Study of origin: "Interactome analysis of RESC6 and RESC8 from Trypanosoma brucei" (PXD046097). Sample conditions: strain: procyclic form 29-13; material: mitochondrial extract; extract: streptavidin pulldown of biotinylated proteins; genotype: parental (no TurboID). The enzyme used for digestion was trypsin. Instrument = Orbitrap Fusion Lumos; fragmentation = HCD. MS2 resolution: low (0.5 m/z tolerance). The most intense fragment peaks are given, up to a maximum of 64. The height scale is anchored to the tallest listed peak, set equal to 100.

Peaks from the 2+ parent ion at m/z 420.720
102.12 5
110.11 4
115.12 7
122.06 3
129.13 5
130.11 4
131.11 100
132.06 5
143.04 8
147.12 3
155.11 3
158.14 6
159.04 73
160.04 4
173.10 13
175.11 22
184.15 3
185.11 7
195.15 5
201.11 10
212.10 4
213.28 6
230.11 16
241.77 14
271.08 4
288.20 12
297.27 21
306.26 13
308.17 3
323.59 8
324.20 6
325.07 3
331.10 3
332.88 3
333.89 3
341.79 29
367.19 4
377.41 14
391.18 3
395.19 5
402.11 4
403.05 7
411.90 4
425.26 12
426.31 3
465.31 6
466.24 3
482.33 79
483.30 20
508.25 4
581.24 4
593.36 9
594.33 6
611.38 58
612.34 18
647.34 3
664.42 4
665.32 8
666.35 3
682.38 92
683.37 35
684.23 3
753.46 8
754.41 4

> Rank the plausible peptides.
SAAEGHLR
Match confidence: firm, 99%
Other contenders: -

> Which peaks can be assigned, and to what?
175.11 is y1, 288.20 is y2, 425.26 is y3, 482.33 is y4, 241.77 is y4++, 611.38 is y5, 306.26 is y5++, 682.38 is y6, 341.79 is y6++, 753.46 is y7, 377.41 is y7++, 159.04 is b2, 230.11 is b3, 666.35 is b7, 158.14 is y1-NH3, 465.31 is y4-NH3, 593.36 is y5-H2O, 297.27 is y5-H2O++, 664.42 is y6-H2O, 665.32 is y6-NH3, 212.10 is b3-H2O, 131.11 is a2, 110.11 is immonium H, 426.31 is y3 iso1, 483.30 is y4 iso1, 612.34 is y5 iso1, 683.37 is y6 iso1, 754.41 is y7 iso1

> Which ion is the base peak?
m/z 131.11 is assigned as a2, that is, the first 2 residues (SA), charge 1+, minus CO.

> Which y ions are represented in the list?
y1, y2, y3, y4, y5, y6 and y7.

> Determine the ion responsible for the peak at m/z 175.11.
Peak at m/z 175.11, assigned y1: the last residue (R), charge 1+.